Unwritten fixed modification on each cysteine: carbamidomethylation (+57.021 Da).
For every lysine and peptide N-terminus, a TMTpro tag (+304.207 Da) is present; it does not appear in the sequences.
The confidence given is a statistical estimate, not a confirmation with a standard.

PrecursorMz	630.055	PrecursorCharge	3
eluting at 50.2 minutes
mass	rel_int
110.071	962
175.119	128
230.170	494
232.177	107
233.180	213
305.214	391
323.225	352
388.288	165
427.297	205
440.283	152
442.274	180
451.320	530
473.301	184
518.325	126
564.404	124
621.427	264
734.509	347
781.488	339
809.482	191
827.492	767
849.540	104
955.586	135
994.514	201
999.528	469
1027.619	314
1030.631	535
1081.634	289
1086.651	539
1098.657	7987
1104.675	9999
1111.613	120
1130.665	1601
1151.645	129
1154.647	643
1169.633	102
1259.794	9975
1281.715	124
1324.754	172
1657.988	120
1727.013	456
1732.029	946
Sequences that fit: {"KCAADLGLK": "90%"}
Calculated mass: 1887.1433 Da; Backbone bonds with an ion: 6 of 8; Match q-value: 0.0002; Protein's organism: Rattus norvegicus; Neutral mass: 1887.143 Da
Assigned peaks: {"y(1)+": 451.32, "y(2)+": 564.40, "y(3)+": 621.43, "y(4)+": 734.51, "y(5)+": 849.54, "y(8)+": 1151.65, "b(5)+": 1154.65, "b(7)+": 1324.75, "whole tag": 305.21}

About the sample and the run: Taxon: Rattus norvegicus. The digestion used trypsin. Note that the instrument was Q Exactive HF.